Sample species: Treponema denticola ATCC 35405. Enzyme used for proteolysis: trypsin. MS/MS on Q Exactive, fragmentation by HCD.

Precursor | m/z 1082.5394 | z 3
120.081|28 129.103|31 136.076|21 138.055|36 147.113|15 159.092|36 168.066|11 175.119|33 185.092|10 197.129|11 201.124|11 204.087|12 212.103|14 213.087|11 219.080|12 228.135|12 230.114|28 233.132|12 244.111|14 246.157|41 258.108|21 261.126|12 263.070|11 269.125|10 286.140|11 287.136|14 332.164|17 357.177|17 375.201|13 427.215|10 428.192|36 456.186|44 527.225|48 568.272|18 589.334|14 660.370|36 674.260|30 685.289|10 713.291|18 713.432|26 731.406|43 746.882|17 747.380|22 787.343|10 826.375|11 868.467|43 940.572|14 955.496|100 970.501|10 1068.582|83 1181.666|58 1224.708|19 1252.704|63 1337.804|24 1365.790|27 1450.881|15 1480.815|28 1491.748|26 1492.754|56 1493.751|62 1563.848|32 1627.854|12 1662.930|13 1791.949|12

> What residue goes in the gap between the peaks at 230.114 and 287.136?
The peaks are 57.022 apart, matching glycine (G) with residue mass 57.021.

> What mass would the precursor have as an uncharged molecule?
That works out to 3244.596 Da: (m/z − 1.00728) × 3.

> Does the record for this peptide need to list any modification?
Yes: oxidation on M6 and oxidation on M16.

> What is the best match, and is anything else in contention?
QTGWAM(ox)LASNSVQEVM(ox)DLAIISHAATLEAR 0.99

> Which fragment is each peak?
immonium W: 159.092
y1: 175.119
IS internal: 201.124
b2-H2O: 212.103
b2-NH3: 213.087
AM(ox) internal: 219.080
VQ internal: 228.135
b2: 230.114
M(ox)L-CO internal: 233.132
GW internal: 244.111
y2: 246.157
QE internal: 258.108
M(ox)L internal: 261.126
M(ox)D internal: 263.070
b3-H2O: 269.125
b3: 287.136
AM(ox)L internal: 332.164
VQE internal: 357.177
y3: 375.201
b4-NH3: 456.186
b5-NH3: 527.225
y5: 589.334
y6: 660.370
b6-NH3: 674.260
y7: 731.406
b7-NH3: 787.343
y8: 868.467
y9: 955.496
y10: 1068.582
y11: 1181.666
y12: 1252.704
y13: 1365.790
y14: 1480.815
y15-CH4SO: 1563.848
y15: 1627.854
y16-CH4SO: 1662.930

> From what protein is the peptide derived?
Pyruvate ferredoxin/flavodoxin oxidoreductase family protein (TDE_0665, Q73PY0), residues 137 to 166.

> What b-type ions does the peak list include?
b2 and b3.

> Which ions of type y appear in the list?
y1, y2, y3, y5, y6, y7, y8, y9, y10, y11, y12, y13, y14 and y15.

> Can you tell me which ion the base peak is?
m/z 955.496 corresponds to y9, i.e. the last 9 residues (SHAATLEAR), charge 1+.